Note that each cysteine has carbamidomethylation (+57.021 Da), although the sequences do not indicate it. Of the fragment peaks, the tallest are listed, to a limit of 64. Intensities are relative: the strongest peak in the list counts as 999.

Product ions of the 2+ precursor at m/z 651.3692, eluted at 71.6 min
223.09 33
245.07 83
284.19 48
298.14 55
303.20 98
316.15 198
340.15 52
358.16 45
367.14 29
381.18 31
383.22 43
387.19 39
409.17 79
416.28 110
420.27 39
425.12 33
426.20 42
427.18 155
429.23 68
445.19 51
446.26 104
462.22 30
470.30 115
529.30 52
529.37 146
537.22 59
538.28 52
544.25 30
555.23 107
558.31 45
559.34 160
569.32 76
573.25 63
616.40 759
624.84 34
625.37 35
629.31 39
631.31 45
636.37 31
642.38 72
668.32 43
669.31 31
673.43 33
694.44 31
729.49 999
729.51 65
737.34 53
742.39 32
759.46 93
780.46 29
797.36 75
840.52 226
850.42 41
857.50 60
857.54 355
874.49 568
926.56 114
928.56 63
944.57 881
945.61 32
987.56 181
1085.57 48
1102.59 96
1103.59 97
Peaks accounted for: b2 245.07, int. LLG 284.19, int. DLS-H2O 298.14, y3 303.20, int. DLS 316.15, b3-H2O 340.15, b3 358.16, y4 416.28, y8-H2O 2+ 420.27, b4-H2O 427.18, b4 445.19, y5 529.37, b5-H2O 555.23, b5 573.25, y6 616.40, b6-H2O 668.32, b6-NH3 669.31, y7 729.49, y8-NH3 840.52, y8 857.54, y9-H2O 926.56, y9 944.57
Possible sequences:
1. EDLSQISLLGVK (firm)
PTMs: none
Molecular formula: C57H100N14O20
Mass error: +0.0 ppm
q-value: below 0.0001
Neutral mass: 1300.724 Da

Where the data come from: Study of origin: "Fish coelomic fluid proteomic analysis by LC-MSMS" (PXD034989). Peptides were generated by digestion with trypsin. What were the spectra measured on? timsTOF Pro.